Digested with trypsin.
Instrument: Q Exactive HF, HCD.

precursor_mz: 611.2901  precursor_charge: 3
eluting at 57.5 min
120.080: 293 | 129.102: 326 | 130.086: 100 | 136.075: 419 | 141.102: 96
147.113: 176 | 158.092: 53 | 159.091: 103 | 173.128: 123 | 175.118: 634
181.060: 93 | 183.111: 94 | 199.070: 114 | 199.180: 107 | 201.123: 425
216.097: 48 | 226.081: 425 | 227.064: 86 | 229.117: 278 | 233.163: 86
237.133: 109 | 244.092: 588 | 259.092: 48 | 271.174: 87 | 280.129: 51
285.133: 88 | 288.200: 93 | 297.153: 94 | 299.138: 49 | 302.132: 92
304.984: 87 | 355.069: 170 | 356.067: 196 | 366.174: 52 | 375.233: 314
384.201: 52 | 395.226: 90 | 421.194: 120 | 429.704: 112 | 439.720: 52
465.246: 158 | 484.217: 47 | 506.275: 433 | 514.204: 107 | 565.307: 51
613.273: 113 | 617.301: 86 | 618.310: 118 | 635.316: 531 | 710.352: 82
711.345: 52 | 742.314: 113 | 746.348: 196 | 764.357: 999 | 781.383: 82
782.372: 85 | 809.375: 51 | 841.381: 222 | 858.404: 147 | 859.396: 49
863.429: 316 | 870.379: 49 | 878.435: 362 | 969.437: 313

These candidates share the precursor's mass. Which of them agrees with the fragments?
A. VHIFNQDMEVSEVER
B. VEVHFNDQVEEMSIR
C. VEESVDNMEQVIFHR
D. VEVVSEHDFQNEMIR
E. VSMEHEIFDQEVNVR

Selected: B, VEVHFNDQVEEMSIR.

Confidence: 0.99
Fragment assignments:
m/z 175.118: y1 +R
m/z 288.200: y2 +I
m/z 375.233: y3 +S
m/z 506.275: y4 +M
m/z 635.316: y5 +E
m/z 764.357: y6 +E
m/z 863.429: y7 +V
m/z 229.117: b2 +VE
m/z 465.246: b4 +VH
m/z 841.381: b7 +FND
m/z 421.194: b7(2+)
m/z 969.437: b8 +Q
m/z 158.092: y1-17
m/z 271.174: y2-17
m/z 617.301: y5-18
m/z 746.348: y6-18
m/z 201.123: a2
m/z 216.097: internal DQ-28
m/z 237.133: internal VH
m/z 244.092: internal DQ
m/z 259.092: internal EE
m/z 285.133: internal HF
m/z 366.174: internal EVH
m/z 384.201: internal VHF
m/z 514.204: internal HFND
m/z 120.080: imm. F